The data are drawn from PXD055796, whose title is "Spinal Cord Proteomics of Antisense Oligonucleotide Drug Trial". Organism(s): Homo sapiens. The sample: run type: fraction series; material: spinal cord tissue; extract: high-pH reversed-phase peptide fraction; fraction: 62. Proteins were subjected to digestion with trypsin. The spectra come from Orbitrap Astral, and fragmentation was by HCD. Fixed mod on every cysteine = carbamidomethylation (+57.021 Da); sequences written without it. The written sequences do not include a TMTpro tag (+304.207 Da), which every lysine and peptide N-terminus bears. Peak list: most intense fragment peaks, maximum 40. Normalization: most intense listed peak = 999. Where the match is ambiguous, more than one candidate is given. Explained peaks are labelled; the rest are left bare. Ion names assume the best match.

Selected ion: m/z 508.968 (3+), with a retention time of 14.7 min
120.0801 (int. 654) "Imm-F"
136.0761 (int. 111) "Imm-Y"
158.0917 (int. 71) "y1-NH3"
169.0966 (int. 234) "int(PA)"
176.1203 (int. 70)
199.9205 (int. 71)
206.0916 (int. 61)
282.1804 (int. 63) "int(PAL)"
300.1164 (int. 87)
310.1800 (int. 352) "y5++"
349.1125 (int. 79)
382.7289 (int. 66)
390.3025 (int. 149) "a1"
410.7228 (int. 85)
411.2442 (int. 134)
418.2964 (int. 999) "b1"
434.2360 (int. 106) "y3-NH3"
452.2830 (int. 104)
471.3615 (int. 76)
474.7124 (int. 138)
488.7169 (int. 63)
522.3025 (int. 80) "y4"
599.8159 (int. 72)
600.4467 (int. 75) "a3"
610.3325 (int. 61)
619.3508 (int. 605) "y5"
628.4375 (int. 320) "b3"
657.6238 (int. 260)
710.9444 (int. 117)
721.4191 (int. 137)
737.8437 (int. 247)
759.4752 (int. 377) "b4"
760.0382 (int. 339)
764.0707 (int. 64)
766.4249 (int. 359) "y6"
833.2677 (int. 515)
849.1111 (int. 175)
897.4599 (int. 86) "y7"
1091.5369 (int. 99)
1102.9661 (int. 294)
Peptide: LPIMFPALYR
Probability: 99%
Theoretical neutral mass: 1523.8859 Da; Share of listed intensity explained: 58%; Cleavages seen: 5 of 9; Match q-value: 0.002; Source protein: Serine/threonine-protein phosphatase 2A 56 kDa regulatory subunit delta isoform (PPP2R5D, Q14738); Organism: Homo sapiens; Termini: one end was not made by the enzyme; Order taken from the database: P2-I3, A7-R10